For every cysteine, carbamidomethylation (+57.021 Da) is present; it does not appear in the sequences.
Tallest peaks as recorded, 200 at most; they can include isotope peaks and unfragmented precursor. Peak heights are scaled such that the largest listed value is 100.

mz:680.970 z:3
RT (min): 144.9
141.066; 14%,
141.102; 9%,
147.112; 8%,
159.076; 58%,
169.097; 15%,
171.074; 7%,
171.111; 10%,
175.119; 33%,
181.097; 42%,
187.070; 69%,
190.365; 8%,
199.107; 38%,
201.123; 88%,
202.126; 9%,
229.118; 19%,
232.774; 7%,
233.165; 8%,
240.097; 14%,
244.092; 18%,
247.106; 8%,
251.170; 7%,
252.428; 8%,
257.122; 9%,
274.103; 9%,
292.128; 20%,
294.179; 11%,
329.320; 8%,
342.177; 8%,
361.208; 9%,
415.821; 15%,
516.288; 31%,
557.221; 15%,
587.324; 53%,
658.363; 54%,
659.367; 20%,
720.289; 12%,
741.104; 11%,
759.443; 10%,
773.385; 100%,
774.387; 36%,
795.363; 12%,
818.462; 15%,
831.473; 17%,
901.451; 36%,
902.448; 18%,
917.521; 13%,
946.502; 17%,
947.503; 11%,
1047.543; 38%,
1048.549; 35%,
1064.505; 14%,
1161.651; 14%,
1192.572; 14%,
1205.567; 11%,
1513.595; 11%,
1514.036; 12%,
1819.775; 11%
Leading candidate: GESDPAYQQYQDAANNLR via the M+1 peak (low, 50%); GESDPAYQ(deam)QYQDAANNLR (very low, 35%); something else (very low, 15%)
Taxon: Homo sapiens | Measured neutral mass: 2039.888 Da (M+1 peak)
Marked peaks (first sequence):
int PA-28 141.102
a2 159.076
int PA 169.097
y1 175.119
b2 187.070
int QD 244.092
int QQ 257.122
b3 274.103
int YQ 292.128
int NNL 342.177
y4 516.288
b6 557.221
y5 587.324
y6 658.363
y6 13C 659.367
b7 720.289
y7 773.385
y7 13C 774.387
y8 901.451
y8 13C 902.448
y9 1064.505
y10 1192.572

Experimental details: The sample is from Homo sapiens. Sample details: method: SILAC spike-in standard, Q Exactive LC-MS/MS. Proteins were subjected to digestion with trypsin. MS2 fragmentation method: HCD.